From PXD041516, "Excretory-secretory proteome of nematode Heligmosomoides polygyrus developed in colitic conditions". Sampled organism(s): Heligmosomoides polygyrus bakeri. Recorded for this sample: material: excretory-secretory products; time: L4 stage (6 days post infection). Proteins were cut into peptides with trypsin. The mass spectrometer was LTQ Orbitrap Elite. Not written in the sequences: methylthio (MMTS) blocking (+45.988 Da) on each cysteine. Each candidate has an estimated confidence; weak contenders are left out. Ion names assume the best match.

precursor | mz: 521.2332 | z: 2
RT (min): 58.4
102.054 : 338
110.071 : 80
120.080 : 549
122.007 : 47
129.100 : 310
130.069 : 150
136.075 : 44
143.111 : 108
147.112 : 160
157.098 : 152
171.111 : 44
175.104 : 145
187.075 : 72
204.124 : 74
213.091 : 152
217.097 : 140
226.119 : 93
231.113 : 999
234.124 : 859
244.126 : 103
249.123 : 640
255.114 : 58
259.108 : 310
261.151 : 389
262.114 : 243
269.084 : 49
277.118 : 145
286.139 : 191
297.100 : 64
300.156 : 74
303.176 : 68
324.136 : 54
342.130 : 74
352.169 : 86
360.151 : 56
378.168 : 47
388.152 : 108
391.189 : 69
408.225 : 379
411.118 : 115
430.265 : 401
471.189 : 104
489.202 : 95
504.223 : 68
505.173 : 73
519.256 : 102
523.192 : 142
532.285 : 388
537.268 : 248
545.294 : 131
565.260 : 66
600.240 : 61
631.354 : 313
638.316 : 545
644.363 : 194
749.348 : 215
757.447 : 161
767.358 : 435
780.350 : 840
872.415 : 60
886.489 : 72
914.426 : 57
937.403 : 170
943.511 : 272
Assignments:
  303.176 y2
  532.285 y4
  631.354 y5
  780.350 y6
  411.118 b3
  234.124 a2
  120.080 F immonium
Likeliest peptide: NFCVTQQR, 95%
Monoisotopic mass: 1040.4532 Da; Mass error: -1.3 ppm; Intensity explained: 24%; Bond coverage: 4 of 7; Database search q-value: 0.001; Source protein: Enolase (HPBE_LOCUS19274, A0A183GB30); Position in protein: 81-88; Species: Heligmosomoides polygyrus; Neutral mass: 1040.452 Da; Stretches of unproven order: N1-F2, T5-Q6, Q7-R8